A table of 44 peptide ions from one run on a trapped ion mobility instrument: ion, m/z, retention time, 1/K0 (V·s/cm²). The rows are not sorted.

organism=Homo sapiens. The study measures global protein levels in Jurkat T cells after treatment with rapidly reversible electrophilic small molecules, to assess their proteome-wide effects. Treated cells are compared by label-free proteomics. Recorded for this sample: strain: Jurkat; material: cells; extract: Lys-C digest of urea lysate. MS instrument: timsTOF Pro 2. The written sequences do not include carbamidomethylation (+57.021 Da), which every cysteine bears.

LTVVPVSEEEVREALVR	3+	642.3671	37.1	0.829
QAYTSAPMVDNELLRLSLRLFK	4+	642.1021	47.6	0.881
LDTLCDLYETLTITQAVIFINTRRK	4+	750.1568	54.8	0.925
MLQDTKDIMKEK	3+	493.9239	21.8	0.768
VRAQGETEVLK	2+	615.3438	18.2	0.870
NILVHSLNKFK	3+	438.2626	26.2	0.722
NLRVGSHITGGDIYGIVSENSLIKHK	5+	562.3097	33.3	0.824
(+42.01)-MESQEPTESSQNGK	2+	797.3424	20.6	0.988
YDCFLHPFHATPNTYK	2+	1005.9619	29.9	1.136
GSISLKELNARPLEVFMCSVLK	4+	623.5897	46.9	0.856
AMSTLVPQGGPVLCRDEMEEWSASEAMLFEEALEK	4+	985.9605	51.8	1.154
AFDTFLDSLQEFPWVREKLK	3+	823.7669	48.6	0.987
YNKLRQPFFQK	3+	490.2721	24.1	0.769
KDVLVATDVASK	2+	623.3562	23.0	0.899
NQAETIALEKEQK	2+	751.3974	20.6	1.005
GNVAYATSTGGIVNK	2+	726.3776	24.4	0.981
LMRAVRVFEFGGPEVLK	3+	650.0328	35.8	0.903
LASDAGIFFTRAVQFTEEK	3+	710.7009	42.6	0.941
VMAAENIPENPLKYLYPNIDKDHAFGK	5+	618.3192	40.2	0.842
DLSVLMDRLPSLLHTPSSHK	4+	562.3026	42.9	0.792
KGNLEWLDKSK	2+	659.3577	23.5	0.918
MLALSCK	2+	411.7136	24.9	0.743
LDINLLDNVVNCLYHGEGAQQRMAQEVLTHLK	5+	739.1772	51.5	0.912
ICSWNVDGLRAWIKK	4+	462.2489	36.9	0.724
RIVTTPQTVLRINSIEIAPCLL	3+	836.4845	45.0	0.957
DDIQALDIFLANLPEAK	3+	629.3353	54.4	0.899
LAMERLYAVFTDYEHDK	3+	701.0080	40.6	0.940
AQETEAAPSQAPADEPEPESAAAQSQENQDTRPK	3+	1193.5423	21.9	1.037
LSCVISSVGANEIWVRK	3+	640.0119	35.0	0.883
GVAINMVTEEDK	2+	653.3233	28.7	0.922
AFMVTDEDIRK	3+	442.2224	26.8	0.710
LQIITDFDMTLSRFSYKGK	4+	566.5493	44.0	0.807
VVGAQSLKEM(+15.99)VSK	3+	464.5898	21.6	0.722
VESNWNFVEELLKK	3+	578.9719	44.7	0.793
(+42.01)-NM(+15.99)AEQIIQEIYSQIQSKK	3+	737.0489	54.0	0.937
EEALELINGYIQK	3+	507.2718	40.3	0.798
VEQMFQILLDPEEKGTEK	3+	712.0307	41.2	0.955
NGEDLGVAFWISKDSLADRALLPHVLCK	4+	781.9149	44.1	0.995
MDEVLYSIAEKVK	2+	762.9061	36.7	1.058
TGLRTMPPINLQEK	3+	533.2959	30.2	0.775
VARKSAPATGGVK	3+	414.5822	10.9	0.727
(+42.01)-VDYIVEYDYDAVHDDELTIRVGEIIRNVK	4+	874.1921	51.4	1.035
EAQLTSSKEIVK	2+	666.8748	20.1	0.937
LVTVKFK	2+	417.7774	24.2	0.767